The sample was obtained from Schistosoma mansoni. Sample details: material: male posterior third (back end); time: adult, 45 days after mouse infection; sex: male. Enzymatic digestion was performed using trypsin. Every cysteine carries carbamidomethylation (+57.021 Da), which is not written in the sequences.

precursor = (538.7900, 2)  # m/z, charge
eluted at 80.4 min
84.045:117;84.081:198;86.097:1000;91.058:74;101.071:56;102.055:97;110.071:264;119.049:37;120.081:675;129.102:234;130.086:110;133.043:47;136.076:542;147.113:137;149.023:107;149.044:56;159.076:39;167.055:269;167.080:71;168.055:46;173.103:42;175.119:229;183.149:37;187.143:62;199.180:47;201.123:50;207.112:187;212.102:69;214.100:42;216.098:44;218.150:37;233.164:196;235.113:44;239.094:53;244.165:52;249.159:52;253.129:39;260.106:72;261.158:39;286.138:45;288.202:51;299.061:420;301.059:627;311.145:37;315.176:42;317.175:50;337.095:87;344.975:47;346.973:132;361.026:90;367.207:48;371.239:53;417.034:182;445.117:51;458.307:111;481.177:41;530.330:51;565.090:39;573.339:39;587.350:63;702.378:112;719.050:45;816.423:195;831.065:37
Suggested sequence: FINEDGILR
ID confidence: 0.99
PTMs: none
Mass error: -0.7 ppm
Intensity explained: 35%
Backbone bonds with an ion: 6 of 8
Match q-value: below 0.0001
From protein: Ig-like domain-containing protein (A0A3Q0KD67)
Residues: 77-85
Organism: Schistosoma mansoni
Observed mass: 1075.565 Da
Labelled peaks:
175.119 y1 +R
288.202 y2 +L
458.307 y4 +GI
573.339 y5 +D
702.378 y6 +E
816.423 y7 +N
261.158 b2 +FI
233.164 a2
286.138 int(DGI)
84.045 immonium E-H2O
86.097 immonium L/I
102.055 immonium E
120.081 immonium F